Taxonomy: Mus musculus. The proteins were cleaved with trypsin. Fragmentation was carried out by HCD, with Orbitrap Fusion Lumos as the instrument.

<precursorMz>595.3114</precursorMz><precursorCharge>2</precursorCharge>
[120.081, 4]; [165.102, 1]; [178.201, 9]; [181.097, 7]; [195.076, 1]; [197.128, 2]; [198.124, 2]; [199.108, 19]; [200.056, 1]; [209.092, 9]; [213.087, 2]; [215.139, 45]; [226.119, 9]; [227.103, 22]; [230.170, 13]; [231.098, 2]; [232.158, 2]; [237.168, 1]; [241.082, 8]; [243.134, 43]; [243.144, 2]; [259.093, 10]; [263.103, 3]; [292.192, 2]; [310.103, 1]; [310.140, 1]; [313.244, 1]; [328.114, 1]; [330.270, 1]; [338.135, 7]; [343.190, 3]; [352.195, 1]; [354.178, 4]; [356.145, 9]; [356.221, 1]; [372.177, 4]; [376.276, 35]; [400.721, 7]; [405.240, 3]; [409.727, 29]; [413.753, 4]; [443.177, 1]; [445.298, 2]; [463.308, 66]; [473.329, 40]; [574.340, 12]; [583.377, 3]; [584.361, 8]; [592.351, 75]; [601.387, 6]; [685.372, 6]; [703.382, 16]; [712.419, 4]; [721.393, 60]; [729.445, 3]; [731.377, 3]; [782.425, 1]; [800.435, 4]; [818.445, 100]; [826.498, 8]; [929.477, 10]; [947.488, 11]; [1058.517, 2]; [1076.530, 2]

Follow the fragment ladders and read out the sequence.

Since the precursor at m/z 595.3114 has charge 2+, its neutral mass is 1188.608 Da.

In the y series, reading runs from the C-terminus and begins at water plus a proton (19.018):
y1 376.276: +357.258 = K(+229.16)
y2 463.308: +87.032 = S
y3 592.351: +129.043 = E
y4 721.393: +129.042 = E
y5 818.445: +97.052 = P
y6 947.488: +129.043 = E
y7 1076.530: +129.042 = E
Gap from the last y ion to MH+: 113.09 = L/I

Starting from a proton (1.007), the b series reads from the N-terminus:
b2 243.134: +242.127 = a gap (could be E + L/I, in either order)
b3 372.177: +129.043 = E

We match the spectrum to LEEPEESK[TMT6plex], calculated mass 1188.608 Da. The ladders do not distinguish L from I.

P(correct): 99%
Fragment assignments: 199.108 is EP-CO internal | 209.092 is EP-H2O internal | 215.139 is a2 | 227.103 is EP internal | 230.170 is cleaved tag | 231.098 is EE-CO internal | 241.082 is EE-H2O internal | 243.134 is b2 | 259.093 is EE internal | 338.135 is EEP-H2O internal | 352.195 is y4-H2O++ | 356.145 is EEP internal | 372.177 is b3 | 376.276 is y1 | 400.721 is y5-H2O++ | 409.727 is y5++ | 443.177 is PEES internal | 445.298 is y2-H2O | 463.308 is y2 | 574.340 is y3-H2O | 592.351 is y3 | 703.382 is y4-H2O | 721.393 is y4 | 800.435 is y5-H2O | 818.445 is y5 | 929.477 is y6-H2O | 947.488 is y6 | 1058.517 is y7-H2O | 1076.530 is y7